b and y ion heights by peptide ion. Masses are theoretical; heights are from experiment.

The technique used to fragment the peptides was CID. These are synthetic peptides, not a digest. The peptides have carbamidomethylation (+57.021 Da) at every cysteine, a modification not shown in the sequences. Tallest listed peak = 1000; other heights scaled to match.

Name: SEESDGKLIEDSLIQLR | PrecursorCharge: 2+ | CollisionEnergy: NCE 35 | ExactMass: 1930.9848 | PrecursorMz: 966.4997
  288.203 (3) y2
  346.124 (41) b3
  416.262 (95) y3
  433.157 (22) b4
  480.238 (12) b9++
  487.269 (31) y8++
  529.346 (105) y4
  548.183 (89) b5
  600.353 (22) y10++
  602.272 (26) b11++
  605.205 (51) b6
  642.430 (60) y5
  645.788 (24) b12++
  664.401 (104) y11++
  692.912 (305) y12++
  702.330 (54) b13++
  729.462 (838) y6
  733.300 (195) b7
  750.425 (95) y13++
  793.941 (213) y14++
  822.902 (104) b15++
  844.489 (452) y7
  846.384 (376) b8
  858.462 (261) y15++
  879.444 (181) b16++
  959.468 (118) b9
  973.531 (543) y8
  1086.615 (782) y9
  1088.511 (158) b10
  1199.699 (1000) y10
  1203.538 (414) b11
  1327.794 (86) y11
  1384.816 (311) y12
  1403.654 (71) b13
  1499.843 (67) y13
  1516.738 (118) b14
  1586.875 (25) y14
  1644.796 (42) b15
  1715.917 (12) y15
  1757.880 (95) b16
//

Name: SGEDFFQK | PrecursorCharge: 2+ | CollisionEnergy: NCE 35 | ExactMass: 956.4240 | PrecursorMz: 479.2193
  145.061 (144) b2
  147.113 (123) y1
  274.103 (242) b3
  275.171 (171) y2
  285.158 (5) y4++
  389.130 (259) b4
  407.193 (117) y6++
  422.240 (376) y3
  435.703 (96) y7++
  536.199 (200) b5
  569.308 (350) y4
  683.267 (131) b6
  684.335 (1000) y5
  811.326 (310) b7
  813.378 (481) y6
  870.399 (114) y7
//

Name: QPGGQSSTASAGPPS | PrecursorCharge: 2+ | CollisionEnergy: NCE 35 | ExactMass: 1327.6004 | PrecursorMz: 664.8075
  203.103 (73) y2
  226.119 (6) b2
  283.140 (4) b3
  300.155 (679) y3
  340.162 (17) b4
  357.177 (514) y4
  428.214 (210) y5
  468.220 (35) b5
  515.246 (286) y6
  555.252 (66) b6
  586.283 (89) y7
  642.284 (77) b7
  687.331 (72) y8
  743.332 (87) b8
  774.363 (43) y9
  814.369 (313) b9
  861.395 (63) y10
  901.401 (276) b10
  972.438 (1000) b11
  989.453 (6) y11
  1029.460 (857) b12
  1046.475 (5) y12
  1103.496 (1) y13
  1126.512 (23) b13
//

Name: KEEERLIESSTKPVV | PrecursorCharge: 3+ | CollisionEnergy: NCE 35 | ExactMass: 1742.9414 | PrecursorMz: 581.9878
  194.097 (1) b3++
  217.155 (13) y2
  258.145 (13) b2
  272.179 (1) y5++
  314.207 (174) y3
  359.211 (6) y7++
  387.187 (25) b3
  393.211 (21) b6++
  423.732 (1) y8++
  442.302 (33) y4
  449.753 (58) b7++
  480.274 (12) y9++
  516.230 (23) b4
  536.816 (230) y10++
  543.350 (618) y5
  557.791 (46) b9++
  601.307 (56) b10++
  614.867 (20) y11++
  630.382 (48) y6
  651.830 (140) b11++
  672.331 (15) b5
  679.388 (140) y12++
  715.878 (547) b12++
  717.414 (256) y7
  743.909 (347) y13++
  764.404 (38) b13++
  785.415 (22) b6
  808.430 (1000) y14++
  813.938 (149) b14++
  846.457 (83) y8
  898.499 (36) b7
  959.541 (9) y9
  1027.542 (33) b8
  1072.625 (4) y10
  1114.574 (8) b9
  1201.606 (8) b10
  1228.726 (1) y11
  1302.654 (65) b11
  1430.749 (1) b12
//

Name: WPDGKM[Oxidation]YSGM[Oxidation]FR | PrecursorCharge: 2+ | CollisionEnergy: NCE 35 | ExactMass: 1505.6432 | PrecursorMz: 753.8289
  284.139 (59) b2
  322.187 (106) y2
  388.673 (42) y6++
  399.166 (201) b3
  456.188 (137) b4
  462.191 (66) y7++
  469.223 (45) y3
  491.210 (80) b8++
  526.239 (171) y8++
  526.244 (171) y4
  554.749 (407) y9++
  584.283 (336) b5
  593.239 (76) b10++
  612.263 (1000) y10++
  613.276 (338) y5
  660.789 (688) y11++
  666.773 (88) b11++
  731.318 (567) b6
  776.340 (486) y6
  894.381 (121) b7
  923.375 (533) y7
  981.413 (72) b8
  1038.435 (64) b9
  1051.470 (72) y8
  1108.491 (460) y9
  1185.470 (8) b10
  1223.518 (192) y10
  1320.571 (39) y11
  1332.539 (84) b11
//

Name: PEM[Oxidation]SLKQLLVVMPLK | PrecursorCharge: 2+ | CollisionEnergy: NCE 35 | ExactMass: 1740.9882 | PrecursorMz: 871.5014
  260.197 (31) y2
  357.250 (687) y3
  374.138 (145) b3
  400.259 (56) y7++
  461.170 (113) b4
  472.250 (222) b8++
  488.290 (522) y4
  528.792 (205) b9++
  574.254 (210) b5
  578.326 (89) b10++
  584.878 (68) y10++
  587.359 (429) y5
  686.427 (410) y6
  693.380 (107) b12++
  702.349 (281) b6
  758.454 (670) y13++
  798.449 (289) b14++
  799.511 (464) y7
  822.975 (187) y14++
  912.595 (274) y8
  943.492 (164) b8
  1040.654 (422) y9
  1056.576 (1000) b9
  1155.644 (475) b10
  1168.749 (407) y10
  1254.713 (447) b11
  1281.833 (153) y11
  1368.865 (208) y12
  1385.753 (733) b12
  1482.806 (24) b13
  1515.900 (8) y13
  1595.890 (83) b14
//